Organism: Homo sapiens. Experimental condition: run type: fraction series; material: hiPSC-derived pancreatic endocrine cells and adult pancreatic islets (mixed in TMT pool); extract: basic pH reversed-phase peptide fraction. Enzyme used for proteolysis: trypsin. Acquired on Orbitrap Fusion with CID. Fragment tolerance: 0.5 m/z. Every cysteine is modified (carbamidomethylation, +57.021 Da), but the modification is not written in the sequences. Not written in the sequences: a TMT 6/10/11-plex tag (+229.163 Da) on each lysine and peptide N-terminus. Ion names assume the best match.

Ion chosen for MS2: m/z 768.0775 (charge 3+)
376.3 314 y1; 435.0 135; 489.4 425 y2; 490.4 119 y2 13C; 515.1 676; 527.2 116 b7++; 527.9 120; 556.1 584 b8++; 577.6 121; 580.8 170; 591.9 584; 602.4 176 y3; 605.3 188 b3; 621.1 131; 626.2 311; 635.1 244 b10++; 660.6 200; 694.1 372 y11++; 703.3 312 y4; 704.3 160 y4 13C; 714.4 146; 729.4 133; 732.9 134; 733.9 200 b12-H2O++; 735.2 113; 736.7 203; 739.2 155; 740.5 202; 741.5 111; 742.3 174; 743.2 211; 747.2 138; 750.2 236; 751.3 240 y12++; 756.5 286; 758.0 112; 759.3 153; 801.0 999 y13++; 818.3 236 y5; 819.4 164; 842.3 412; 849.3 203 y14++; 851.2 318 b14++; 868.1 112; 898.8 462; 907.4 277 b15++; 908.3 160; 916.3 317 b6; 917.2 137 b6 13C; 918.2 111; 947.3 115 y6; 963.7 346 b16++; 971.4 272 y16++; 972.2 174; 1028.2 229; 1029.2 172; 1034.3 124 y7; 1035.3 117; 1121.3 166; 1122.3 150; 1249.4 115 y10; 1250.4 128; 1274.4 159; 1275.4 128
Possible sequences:
  MPFPVN[Deamidated]HGASSEDTLLK 98%
Theoretical neutral mass: 2301.2081 Da; Error: +1.1 ppm; Cleavages seen: 14 of 16; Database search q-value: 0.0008; Protein match: Ubiquitin carboxyl-terminal hydrolase isozyme L1 (UCHL1, P09936); Protein positions: 179-195; Measured neutral mass: 2301.211 Da; Order not shown by the fragments: P2-F3, A9-S10